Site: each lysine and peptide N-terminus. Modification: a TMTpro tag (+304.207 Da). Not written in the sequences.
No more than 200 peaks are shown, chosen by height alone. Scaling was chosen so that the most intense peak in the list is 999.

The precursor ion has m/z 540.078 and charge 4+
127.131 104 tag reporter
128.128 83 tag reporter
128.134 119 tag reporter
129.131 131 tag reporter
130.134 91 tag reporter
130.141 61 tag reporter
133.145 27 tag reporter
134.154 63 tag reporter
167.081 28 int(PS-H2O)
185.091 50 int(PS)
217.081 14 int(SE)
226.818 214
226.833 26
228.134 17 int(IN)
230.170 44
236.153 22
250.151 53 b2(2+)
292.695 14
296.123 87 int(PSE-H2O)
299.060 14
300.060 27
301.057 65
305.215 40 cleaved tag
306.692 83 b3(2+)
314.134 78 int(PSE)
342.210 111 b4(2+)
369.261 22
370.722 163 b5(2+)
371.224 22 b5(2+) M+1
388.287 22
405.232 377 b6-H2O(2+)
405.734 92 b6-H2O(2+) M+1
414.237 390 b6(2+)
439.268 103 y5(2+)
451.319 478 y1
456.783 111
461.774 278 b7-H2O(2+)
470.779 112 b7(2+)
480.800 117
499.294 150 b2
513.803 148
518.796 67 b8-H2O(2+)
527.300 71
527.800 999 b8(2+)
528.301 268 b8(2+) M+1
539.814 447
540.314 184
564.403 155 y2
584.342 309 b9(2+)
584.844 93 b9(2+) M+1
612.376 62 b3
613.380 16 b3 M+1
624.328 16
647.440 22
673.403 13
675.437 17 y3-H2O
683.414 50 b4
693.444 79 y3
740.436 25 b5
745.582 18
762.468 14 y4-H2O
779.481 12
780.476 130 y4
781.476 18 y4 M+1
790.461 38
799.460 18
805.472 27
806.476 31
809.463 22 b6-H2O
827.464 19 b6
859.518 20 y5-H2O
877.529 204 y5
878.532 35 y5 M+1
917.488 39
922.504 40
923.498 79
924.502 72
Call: GHIAGSINLLPSEIK
Match confidence: 99%
Other candidates: none close
Mods: only the fixed ones; Chemical formula: C85[13C]14H167N21[15N]4O27; Share of listed intensity explained: 75%; Observed mass: 2156.283 Da; Order not shown by the fragments: G1-H2

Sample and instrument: Protease for the digest: trypsin. The data come from Orbitrap Fusion Lumos.